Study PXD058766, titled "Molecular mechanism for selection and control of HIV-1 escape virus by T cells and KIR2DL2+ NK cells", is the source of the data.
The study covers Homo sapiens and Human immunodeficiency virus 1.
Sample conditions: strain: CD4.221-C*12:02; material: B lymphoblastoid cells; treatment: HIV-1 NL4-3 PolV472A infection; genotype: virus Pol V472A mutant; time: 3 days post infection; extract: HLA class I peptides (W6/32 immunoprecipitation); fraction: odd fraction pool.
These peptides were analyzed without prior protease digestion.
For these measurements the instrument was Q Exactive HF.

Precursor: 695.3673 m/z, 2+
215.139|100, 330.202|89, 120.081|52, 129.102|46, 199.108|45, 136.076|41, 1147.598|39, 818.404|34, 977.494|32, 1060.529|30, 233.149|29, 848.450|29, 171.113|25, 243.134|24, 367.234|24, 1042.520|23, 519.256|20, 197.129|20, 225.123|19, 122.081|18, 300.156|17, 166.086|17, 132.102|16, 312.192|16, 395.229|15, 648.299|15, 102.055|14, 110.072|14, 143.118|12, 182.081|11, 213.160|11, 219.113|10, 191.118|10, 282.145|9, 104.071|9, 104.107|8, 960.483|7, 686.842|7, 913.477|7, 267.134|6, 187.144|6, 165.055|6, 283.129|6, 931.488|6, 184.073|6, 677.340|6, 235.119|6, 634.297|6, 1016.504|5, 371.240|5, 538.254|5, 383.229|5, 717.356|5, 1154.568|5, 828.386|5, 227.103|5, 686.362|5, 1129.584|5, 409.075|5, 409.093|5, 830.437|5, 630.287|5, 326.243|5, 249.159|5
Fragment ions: 132.102 y1, 233.149 y2, 330.202 y3, 848.450 y8, 977.494 y9, 1147.598 y11, 243.134 b2, 300.156 b3, 931.488 b9, 1060.529 b10, 312.192 y3-H2O, 830.437 y8-H2O, 1129.584 y11-H2O, 225.123 b2-H2O, 282.145 b3-H2O, 395.229 b4-H2O, 913.477 b9-H2O, 1042.520 b10-H2O, 102.055 a1, 215.139 a2, 686.362 precursor-H2O++, 143.118 int. IG-CO, 171.113 int. IG, 199.108 int. PT, 227.103 int. EP, 120.081 Imm-F
Potential peptides:
* EIGLEGKGFEPTL (0.99)
Modified residues: none; Molecular formula: C63H100N14O21; Monoisotopic mass: 1388.7187 Da; Error: +0.9 ppm; Share of listed intensity explained: 61%; Bond coverage: 8 of 12; Protein match: Apolipoprotein B-100 (APOB, P04114); Species: Homo sapiens; Order not shown by the fragments: E1-I2, G6-F9